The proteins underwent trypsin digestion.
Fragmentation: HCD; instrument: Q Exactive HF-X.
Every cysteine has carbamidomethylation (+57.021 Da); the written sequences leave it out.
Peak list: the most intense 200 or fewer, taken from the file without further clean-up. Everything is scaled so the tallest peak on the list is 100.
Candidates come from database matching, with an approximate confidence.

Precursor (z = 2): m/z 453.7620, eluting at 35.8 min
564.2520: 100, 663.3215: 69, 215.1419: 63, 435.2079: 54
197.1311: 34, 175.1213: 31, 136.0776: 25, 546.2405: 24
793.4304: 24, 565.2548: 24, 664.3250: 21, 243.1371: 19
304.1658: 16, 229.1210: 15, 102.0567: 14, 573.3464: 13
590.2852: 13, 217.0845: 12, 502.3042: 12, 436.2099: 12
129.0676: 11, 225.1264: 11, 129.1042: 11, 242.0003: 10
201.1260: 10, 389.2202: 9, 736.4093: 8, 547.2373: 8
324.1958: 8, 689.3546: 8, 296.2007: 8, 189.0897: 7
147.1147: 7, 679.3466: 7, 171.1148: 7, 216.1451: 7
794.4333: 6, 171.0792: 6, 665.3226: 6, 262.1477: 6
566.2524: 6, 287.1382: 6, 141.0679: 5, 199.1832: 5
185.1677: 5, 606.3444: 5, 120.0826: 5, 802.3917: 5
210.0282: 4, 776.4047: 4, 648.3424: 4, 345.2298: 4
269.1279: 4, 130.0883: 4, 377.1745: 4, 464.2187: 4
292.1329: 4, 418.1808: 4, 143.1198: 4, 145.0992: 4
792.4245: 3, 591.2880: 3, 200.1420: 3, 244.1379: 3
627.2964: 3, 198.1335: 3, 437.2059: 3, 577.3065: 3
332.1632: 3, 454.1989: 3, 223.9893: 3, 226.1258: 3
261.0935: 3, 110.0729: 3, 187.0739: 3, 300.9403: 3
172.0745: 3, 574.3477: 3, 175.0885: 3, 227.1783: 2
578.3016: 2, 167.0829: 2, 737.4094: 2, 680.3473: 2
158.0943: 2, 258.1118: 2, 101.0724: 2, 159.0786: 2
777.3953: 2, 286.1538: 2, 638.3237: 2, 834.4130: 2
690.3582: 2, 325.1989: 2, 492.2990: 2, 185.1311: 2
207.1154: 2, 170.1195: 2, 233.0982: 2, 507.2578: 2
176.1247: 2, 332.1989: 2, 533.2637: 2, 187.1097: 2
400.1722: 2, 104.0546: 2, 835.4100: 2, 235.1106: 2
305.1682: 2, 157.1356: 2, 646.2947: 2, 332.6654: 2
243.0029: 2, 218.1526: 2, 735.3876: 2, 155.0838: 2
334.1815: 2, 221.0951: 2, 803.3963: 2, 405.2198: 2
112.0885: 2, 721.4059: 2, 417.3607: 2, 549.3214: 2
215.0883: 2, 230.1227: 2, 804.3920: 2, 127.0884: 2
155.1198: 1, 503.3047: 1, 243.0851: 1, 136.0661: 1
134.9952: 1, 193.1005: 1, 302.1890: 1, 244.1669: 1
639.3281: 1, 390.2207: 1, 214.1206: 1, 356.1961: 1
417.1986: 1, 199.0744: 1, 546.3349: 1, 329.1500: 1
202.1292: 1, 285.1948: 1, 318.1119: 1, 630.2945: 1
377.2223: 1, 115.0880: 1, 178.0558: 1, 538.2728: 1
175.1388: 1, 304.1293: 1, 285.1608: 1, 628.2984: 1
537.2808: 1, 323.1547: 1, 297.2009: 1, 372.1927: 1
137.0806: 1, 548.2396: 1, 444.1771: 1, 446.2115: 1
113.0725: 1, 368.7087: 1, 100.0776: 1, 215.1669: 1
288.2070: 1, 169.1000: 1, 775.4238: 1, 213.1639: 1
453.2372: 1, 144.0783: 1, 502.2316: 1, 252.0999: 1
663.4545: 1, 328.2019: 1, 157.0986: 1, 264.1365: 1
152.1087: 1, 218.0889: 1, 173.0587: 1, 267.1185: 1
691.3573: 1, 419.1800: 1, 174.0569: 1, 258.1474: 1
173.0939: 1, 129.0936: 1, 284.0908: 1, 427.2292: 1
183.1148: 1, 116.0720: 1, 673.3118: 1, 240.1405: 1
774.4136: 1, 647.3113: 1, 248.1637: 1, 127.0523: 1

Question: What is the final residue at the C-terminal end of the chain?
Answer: K, that is, lysine.

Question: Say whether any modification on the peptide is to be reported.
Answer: None to report.

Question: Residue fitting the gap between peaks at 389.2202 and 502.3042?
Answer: Between the peaks lies a gap of 113.0840, matching leucine or isoleucine (L/I), for which the residue mass is 113.0841.

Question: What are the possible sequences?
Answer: IGYALGNAK (very high)

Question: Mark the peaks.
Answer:
147.1147 y1
218.1526 y2
332.1989 y3
389.2202 y4
502.3042 y5
573.3464 y6
736.4093 y7
368.7087 y7++
793.4304 y8
171.1148 b2
334.1815 b3
405.2198 b4
129.1042 y1-H2O
130.0883 y1-NH3
200.1420 y2-H2O
201.1260 y2-NH3
372.1927 y4-NH3
776.4047 y8-NH3
143.1198 a2
377.2223 a4
136.0776 Imm-Y
137.0806 Imm-Y isotope
202.1292 y2-NH3 isotope
390.2207 y4 isotope
503.3047 y5 isotope
574.3477 y6 isotope
737.4094 y7 isotope
794.4333 y8 isotope
Probable co-eluting peptide: NGENFGIR, 2+, precursor 453.73. Ions: b2 172.0745, y1 175.1213, y2 288.2070, y3 345.2298, y4 492.2990, y5 606.3444, y6 735.3876